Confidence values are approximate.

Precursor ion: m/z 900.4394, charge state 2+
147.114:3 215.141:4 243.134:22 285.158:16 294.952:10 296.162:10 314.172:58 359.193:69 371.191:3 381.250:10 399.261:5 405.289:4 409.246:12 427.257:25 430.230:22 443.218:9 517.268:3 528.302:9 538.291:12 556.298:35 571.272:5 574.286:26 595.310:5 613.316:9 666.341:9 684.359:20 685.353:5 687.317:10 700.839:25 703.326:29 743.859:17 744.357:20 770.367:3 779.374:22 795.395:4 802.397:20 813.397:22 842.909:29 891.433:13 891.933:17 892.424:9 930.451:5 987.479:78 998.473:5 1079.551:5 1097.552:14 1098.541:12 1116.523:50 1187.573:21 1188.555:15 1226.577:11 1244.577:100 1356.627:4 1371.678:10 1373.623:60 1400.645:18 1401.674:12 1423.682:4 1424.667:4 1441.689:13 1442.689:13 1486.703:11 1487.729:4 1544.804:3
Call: ELALEGAEGQVEGSAPDK - near certain, 99%
PTMs: none
Chemical formula: C75H122N20O31
Calculated mass: 1798.8585 Da
Precursor mass error: +3.2 ppm
Neutral mass: 1798.864 Da
Fragment matches:
ion	m/z
y1	147.114
a2	215.141
b2	243.134
internal GQV	285.158
b3-H2O	296.162
b3	314.172
y3	359.193
internal ALEG	371.191
a4	399.261
b4-H2O	409.246
b4	427.257
y4	430.230
y5	517.268
a5	528.302
b5-H2O	538.291
b5	556.298
y6	574.286
b6-H2O	595.310
b6	613.316
b7-H2O	666.341
b7	684.359
y14^2	687.317
y7	703.326
y15^2	743.859
y15^2+i	744.357
y16-H2O^2	770.367
y16^2	779.374
b8-H2O	795.395
y8	802.397
b8	813.397
precursor-H2O^2	891.433
precursor-NH3^2	891.933
y9	930.451
y10	987.479
b10	998.473
b11-H2O	1079.551
b11	1097.552
y11	1116.523
y12	1187.573
b12	1226.577
y13	1244.577
y14	1373.623
b15-H2O	1423.682
b15-NH3	1424.667
b15	1441.689
b15+i	1442.689
y15	1486.703

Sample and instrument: Source species: Homo sapiens. Dissociation method: HCD.